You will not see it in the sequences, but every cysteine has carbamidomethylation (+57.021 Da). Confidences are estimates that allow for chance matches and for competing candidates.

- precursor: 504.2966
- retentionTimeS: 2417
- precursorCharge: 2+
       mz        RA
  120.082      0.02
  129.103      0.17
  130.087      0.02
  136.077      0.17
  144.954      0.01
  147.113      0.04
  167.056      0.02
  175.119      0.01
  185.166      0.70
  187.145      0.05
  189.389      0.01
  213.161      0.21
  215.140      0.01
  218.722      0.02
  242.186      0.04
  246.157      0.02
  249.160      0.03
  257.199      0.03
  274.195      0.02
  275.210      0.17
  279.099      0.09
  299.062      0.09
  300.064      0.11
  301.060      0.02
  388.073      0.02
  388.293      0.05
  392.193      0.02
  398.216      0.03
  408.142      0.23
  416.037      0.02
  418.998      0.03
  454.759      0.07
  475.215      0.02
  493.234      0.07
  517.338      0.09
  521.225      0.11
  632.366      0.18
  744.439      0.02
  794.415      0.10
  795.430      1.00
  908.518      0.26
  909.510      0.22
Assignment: VLYDELKK (0.50); else VLYDEIKK (0.50)
Observed mass: 1006.579 Da
Peaks accounted for under the best match: 129.103 (y1-H2O); 130.087 (y1-NH3); 136.077 (Y immonium); 147.113 (y1); 185.166 (a2); 213.161 (b2); 242.186 (internal-LK); 257.199 (y2-H2O); 275.210 (y2); 279.099 (internal-YD); 388.293 (y3); 398.216 (y6(2+)); 408.142 (internal-YDE); 454.759 (y7(2+)); 517.338 (y4); 521.225 (internal-LYDE); 632.366 (y5); 795.430 (y6); 908.518 (y7)

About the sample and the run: Sample origin: Homo sapiens. Fragment ions were generated by HCD.